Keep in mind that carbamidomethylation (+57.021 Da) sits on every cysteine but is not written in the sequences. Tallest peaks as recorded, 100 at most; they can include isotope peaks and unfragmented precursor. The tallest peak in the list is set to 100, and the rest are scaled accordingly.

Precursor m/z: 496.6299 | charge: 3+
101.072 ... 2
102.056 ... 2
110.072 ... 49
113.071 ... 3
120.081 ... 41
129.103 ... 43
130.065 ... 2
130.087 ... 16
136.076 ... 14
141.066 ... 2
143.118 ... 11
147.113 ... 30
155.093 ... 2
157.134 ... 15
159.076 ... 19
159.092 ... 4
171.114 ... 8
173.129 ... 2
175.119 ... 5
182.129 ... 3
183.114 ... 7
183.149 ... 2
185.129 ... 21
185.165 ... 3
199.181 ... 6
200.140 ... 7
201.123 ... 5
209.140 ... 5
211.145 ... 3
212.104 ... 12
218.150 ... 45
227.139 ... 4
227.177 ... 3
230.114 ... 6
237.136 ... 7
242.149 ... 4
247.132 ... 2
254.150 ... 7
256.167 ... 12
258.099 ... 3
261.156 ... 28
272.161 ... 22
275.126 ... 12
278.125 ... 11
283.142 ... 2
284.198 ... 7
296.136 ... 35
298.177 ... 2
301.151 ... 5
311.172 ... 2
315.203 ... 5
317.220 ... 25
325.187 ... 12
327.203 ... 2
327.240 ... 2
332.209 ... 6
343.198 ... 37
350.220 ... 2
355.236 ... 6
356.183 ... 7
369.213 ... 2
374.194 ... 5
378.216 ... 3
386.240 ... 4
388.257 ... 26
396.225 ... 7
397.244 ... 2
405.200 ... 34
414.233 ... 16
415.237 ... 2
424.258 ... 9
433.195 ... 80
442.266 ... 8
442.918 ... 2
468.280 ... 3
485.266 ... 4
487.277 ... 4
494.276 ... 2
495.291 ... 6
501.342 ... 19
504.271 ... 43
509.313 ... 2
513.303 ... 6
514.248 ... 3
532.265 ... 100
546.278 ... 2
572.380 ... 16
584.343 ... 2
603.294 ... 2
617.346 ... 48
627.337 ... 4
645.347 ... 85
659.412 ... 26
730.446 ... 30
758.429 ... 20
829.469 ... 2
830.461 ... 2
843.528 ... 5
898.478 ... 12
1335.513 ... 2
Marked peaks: imm(H) at 110.072; y1-H2O at 129.103; y1-NH3 at 130.087; b2-H2O at 141.066; internal AV-CO at 143.118; y1 at 147.113; internal LA-CO at 157.134; b2 at 159.076; internal AV at 171.114; internal LA at 185.129; internal LL-CO at 199.181; y2-H2O at 200.140; y2-NH3 at 201.123; internal HV-CO at 209.140; internal ASA-H2O at 212.104; y2 at 218.150; internal LL at 227.177; internal ASA at 230.114; internal HV at 237.136; internal AVA at 242.149; internal HH-CO at 247.132; internal LAS-H2O at 254.150; internal ALA at 256.167; internal LAS at 272.161; internal HH at 275.126; b3-H2O at 278.125; internal LAV at 284.198; b3 at 296.136; y3 at 317.220; internal LASA at 343.198; internal HVL at 350.220; internal ALAV at 355.236; internal HHV at 374.194; y4 at 388.257; a4 at 405.200; b4 at 433.195; b10-H2O(2+) at 485.266; internal HHVL at 487.277; b10(2+) at 494.276; y5 at 501.342; a5 at 504.271; b5-H2O at 514.248; b5 at 532.265; y6 at 572.380; b6-H2O at 627.337; b6 at 645.347; y7 at 659.412; y8 at 730.446; b7 at 758.429; b8 at 829.469; y9 at 843.528
Best candidate: SAHHVLLASALAVAK
How sure: 0.99
Runners-up: none in contention
PTMs: none; Formula: C67H114N20O18; Calculated monoisotopic mass: 1486.8620 Da; Precursor mass error: +3.9 ppm; Intensity explained: 76%; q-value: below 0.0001; From protein: 6-phospho-beta-glucosidase (bglA, A0A0B7GVP2); Position in protein: 207-221; Residues the ladder does not order: S1-A2

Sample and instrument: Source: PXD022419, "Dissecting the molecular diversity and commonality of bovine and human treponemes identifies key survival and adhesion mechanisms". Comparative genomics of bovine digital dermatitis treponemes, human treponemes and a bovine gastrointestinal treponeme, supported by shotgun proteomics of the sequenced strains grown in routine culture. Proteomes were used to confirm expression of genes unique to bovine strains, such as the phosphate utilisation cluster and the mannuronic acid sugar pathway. Experimental condition: material: cell pellet. The proteins were cleaved with trypsin. Spectrometer: Q Exactive.